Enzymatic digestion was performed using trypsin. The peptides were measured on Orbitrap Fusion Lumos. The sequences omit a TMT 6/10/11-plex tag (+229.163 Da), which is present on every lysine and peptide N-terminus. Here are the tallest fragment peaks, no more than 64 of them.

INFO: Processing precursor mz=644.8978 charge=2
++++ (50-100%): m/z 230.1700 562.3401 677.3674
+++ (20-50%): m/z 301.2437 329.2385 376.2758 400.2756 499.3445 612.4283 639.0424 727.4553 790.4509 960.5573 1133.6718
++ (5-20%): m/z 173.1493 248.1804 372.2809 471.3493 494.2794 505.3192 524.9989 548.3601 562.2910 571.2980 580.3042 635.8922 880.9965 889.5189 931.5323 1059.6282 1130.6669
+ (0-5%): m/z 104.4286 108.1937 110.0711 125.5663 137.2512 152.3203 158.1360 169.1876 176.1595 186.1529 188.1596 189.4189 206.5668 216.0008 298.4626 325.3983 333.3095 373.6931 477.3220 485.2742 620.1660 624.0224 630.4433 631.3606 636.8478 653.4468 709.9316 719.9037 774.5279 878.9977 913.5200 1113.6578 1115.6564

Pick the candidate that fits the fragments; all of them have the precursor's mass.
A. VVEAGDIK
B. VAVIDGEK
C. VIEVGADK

B
Matched b and y ions: 4 for A, 13 for B and 6 for C.

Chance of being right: 99%
What each peak is: y1 +K (376.2758), y2 +E (505.3192), y3 +G (562.3401), y4 +D (677.3674), y5 +I (790.4509), y6 +V (889.5189), y7 +A (960.5573), b1 +V (329.2385), b2 +A (400.2756), b3 +V (499.3445), b4 +I (612.4283), b5 +D (727.4553), b7 +GE (913.5200), a1 (301.2437), a2 (372.2809), a3 (471.3493), precursor-H2O 2+ (635.8922), intact tag (230.1700)